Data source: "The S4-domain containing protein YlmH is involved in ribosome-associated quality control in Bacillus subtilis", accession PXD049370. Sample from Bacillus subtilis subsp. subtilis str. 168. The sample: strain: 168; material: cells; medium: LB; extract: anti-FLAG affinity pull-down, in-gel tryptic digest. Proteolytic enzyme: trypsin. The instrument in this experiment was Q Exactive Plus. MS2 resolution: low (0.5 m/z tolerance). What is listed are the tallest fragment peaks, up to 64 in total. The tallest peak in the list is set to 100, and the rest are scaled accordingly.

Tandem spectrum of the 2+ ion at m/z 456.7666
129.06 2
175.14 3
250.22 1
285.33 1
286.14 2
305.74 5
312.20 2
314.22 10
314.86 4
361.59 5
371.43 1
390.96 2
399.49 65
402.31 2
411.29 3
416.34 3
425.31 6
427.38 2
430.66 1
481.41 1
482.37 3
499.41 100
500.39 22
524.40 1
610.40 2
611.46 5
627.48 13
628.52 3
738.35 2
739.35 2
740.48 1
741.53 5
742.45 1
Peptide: DGLKPVQR - 99%
Mods: none | Monoisotopic mass: 911.5189 Da | Mass error: -0.2 ppm | Bonds covered: 5 of 7 | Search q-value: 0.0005 | From protein: DNA topoisomerase 4 subunit A (parC, Q45066) | Residues: 38-45 | Protein's organism: Bacillus subtilis | Observed mass: 911.519 Da | Residues whose order the peaks leave open: G2-L3, V6-Q7
Identified fragments:
| m/z | ion |
|---|---|
| 175.14 | y1 |
| 314.22 | y5++ |
| 399.49 | y7++ |
| 402.31 | y3 |
| 482.37 | y4-NH3 |
| 499.41 | y4 |
| 500.39 | y4 isotope |
| 627.48 | y5 |
| 628.52 | y5 isotope |